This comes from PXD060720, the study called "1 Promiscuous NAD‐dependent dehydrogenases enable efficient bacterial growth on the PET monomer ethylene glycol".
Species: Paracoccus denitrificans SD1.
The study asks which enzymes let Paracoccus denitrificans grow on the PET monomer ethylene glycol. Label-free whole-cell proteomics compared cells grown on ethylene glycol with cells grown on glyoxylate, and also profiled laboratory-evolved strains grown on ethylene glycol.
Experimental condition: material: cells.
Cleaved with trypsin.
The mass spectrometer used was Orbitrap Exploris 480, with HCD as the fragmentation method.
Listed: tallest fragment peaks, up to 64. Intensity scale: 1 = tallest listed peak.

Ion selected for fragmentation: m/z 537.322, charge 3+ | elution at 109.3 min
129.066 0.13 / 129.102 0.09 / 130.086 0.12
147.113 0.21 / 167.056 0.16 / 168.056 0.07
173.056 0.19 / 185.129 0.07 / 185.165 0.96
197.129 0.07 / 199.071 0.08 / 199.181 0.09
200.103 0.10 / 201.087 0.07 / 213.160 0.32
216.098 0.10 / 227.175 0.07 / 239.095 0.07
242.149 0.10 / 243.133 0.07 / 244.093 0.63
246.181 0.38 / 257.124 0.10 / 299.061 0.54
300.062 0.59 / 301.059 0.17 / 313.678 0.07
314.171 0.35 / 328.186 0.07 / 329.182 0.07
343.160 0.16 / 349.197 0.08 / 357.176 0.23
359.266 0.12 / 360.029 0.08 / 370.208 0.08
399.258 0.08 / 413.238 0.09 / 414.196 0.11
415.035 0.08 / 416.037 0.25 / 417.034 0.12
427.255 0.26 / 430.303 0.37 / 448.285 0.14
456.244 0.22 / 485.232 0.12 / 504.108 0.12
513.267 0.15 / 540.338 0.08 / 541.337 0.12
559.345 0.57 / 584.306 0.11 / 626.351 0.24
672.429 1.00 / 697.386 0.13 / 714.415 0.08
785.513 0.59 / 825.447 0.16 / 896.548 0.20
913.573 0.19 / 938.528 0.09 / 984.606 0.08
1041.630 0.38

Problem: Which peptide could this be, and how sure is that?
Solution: VIDGALGAQLLEAIVK [firm]

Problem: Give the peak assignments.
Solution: 147.113 is y1, 246.181 is y2, 359.266 is y3, 430.303 is y4, 559.345 is y5, 672.429 is y6, 785.513 is y7, 913.573 is y8, 984.606 is y9, 1041.630 is y10, 213.160 is b2, 328.186 is b3, 456.244 is b5, 626.351 is b7, 697.386 is b8, 825.447 is b9, 938.528 is b10, 129.102 is y1-H2O, 130.086 is y1-NH3, 541.337 is y5-H2O, 896.548 is y8-NH3, 448.285 is y8-H2O++, 185.165 is a2, 129.066 is int(GA), 173.056 is int(DG), 185.129 is int(AL), 199.181 is int(LL-CO), 200.103 is int(AQ), 201.087 is int(EA), 227.175 is int(LL), 242.149 is int(QL), 243.133 is int(LE), 244.093 is int(DGA), 257.124 is int(GAQ), 314.171 is int(LEA), 357.176 is int(IDGA), 370.208 is int(LGAQ), 413.238 is int(EAIV), 427.255 is int(LLEA)